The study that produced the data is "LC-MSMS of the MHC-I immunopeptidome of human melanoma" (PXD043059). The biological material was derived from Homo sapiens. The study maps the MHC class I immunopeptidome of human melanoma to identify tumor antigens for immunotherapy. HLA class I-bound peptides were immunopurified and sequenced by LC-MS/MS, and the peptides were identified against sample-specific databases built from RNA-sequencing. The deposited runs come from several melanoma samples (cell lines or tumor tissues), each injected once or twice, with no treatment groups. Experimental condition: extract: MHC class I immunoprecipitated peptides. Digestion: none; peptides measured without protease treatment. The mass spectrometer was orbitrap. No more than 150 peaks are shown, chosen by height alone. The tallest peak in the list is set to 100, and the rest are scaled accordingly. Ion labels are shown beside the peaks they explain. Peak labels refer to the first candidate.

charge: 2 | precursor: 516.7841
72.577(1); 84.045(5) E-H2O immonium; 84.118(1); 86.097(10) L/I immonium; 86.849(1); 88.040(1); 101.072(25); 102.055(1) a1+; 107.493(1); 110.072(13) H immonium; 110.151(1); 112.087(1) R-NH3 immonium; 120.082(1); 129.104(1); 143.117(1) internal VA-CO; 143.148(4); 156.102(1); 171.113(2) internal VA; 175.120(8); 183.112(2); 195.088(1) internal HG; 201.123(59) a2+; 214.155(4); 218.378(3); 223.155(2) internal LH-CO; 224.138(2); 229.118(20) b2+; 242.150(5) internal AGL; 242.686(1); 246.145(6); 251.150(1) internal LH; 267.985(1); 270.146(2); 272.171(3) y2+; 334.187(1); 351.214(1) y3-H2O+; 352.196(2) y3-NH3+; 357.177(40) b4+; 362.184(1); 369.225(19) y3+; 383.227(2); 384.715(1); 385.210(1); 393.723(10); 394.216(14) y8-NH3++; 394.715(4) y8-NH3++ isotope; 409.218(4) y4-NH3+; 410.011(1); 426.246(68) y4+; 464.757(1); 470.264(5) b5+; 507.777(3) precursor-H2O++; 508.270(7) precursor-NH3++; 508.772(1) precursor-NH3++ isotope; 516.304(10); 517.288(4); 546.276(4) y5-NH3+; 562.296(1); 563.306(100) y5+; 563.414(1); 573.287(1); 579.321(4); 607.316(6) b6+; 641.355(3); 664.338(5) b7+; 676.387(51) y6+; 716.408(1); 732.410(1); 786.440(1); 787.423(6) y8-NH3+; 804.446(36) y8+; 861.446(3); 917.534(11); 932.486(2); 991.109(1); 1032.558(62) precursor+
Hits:
#1 EVAGLHGPRP (confidence 99%)
PTMs: none; Share of listed intensity explained: 82%; Bond coverage: 6 of 9; Protein match: Calpain-15 (CAPN15, O75808); Location: 1076-1085; Protein's organism: Homo sapiens; Order not fixed by the main ion series: E1-V2, A3-G4, R9-P10